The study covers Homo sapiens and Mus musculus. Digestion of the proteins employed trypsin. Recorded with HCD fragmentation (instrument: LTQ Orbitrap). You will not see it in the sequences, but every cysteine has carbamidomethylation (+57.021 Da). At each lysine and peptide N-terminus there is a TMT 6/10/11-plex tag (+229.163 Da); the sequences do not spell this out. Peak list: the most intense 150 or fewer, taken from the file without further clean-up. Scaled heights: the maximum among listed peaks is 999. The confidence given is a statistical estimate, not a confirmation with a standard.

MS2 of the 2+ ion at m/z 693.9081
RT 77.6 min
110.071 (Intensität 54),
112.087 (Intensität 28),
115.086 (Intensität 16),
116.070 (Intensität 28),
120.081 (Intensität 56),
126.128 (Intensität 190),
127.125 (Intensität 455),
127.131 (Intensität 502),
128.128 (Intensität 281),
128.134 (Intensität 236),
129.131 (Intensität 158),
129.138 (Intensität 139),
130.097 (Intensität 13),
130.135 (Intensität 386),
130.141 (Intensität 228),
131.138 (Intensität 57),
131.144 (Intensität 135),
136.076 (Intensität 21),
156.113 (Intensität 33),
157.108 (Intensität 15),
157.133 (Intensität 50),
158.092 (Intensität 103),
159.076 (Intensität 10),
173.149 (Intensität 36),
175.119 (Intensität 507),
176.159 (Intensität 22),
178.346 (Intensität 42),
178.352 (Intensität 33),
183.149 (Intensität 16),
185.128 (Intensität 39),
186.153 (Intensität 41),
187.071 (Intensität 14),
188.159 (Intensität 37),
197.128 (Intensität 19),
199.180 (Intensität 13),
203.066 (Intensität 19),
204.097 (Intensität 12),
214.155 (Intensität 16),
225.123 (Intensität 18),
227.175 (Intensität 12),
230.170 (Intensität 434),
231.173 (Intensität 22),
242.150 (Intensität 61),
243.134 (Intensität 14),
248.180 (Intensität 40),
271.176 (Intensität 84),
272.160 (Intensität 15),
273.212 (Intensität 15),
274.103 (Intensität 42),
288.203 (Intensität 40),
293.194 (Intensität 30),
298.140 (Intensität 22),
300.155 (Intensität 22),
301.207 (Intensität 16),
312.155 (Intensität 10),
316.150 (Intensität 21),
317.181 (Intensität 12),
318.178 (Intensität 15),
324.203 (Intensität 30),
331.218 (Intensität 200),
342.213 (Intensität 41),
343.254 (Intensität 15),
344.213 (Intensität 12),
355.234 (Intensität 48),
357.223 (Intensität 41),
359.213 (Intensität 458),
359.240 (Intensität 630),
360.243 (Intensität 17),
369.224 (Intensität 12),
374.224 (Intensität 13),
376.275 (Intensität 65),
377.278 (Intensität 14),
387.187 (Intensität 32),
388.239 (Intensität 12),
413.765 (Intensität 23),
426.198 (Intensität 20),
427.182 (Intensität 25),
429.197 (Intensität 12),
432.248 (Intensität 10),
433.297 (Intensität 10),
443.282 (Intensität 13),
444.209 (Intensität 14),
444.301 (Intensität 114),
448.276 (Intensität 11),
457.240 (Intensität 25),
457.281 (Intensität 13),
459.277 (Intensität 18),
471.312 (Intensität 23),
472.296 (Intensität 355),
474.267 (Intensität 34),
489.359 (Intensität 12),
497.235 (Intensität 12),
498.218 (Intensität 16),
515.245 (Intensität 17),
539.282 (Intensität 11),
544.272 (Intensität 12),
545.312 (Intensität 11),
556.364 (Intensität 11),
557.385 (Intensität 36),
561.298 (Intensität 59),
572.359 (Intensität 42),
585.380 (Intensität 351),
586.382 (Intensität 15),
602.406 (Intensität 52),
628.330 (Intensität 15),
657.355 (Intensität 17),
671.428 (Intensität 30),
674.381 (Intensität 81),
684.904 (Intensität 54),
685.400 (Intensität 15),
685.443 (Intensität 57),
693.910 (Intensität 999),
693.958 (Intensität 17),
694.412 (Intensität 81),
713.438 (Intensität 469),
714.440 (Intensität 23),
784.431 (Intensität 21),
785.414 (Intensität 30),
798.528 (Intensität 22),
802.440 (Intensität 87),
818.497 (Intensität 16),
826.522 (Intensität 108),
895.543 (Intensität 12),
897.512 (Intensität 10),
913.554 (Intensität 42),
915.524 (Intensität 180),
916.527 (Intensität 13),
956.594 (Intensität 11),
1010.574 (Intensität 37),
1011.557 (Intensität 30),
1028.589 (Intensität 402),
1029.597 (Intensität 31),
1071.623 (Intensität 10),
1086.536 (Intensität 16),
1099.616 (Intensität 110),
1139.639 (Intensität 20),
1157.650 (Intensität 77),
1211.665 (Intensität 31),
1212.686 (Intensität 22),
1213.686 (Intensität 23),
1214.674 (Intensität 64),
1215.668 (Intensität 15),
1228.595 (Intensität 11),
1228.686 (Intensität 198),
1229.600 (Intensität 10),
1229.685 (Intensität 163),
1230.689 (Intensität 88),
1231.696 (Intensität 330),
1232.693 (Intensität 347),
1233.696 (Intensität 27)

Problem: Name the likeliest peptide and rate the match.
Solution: EILQLSDALR - 99%

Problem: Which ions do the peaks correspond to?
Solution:
112.087,immonium R-NH3
126.128,reporter
127.125,reporter
127.131,reporter
128.128,reporter
128.134,reporter
129.131,reporter
129.138,reporter
130.135,reporter
130.141,reporter
131.138,reporter
131.144,reporter
157.108,y1-H2O
157.133,internal-AL-CO
158.092,y1-NH3
159.076,internal-DA-CO
175.119,y1
185.128,internal-AL
187.071,internal-DA
199.180,internal-IL-CO
203.066,internal-SD
214.155,internal-LQ-CO
227.175,internal-IL
230.170,whole tag
231.173,whole tag M+1
242.150,internal-LQ
271.176,y2-NH3
274.103,internal-SDA
288.203,y2
298.140,internal-LSD-H2O
300.155,internal-DAL
316.150,internal-LSD
331.218,a1
342.213,y3-NH3
355.234,internal-ILQ
359.213,b1
359.240,y3
360.243,y3 M+1
387.187,internal-LSDA
444.209,internal-QLSD
444.301,a2
457.240,y4-NH3
472.296,b2
474.267,y4
544.272,y5-NH3
557.385,a3
561.298,y5
585.380,b3
586.382,b3 M+1
657.355,y6-NH3
674.381,y6
684.904,p-H2O 2+
685.400,p-H2O 2+ M+1
685.443,a4
693.910,p 2+
694.412,p 2+ M+1
713.438,b4
714.440,b4 M+1
784.431,y7-H2O
785.414,y7-NH3
798.528,a5
802.440,y7
826.522,b5
895.543,b6-H2O
897.512,y8-H2O
913.554,b6
915.524,y8
916.527,y8 M+1
1010.574,b7-H2O
1011.557,b7-NH3
1028.589,b7
1029.597,b7 M+1
1071.623,a8
1099.616,b8

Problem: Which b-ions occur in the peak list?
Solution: b1, b2, b3, b4, b5, b6, b7 and b8.

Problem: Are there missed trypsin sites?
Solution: Missed sites: 0.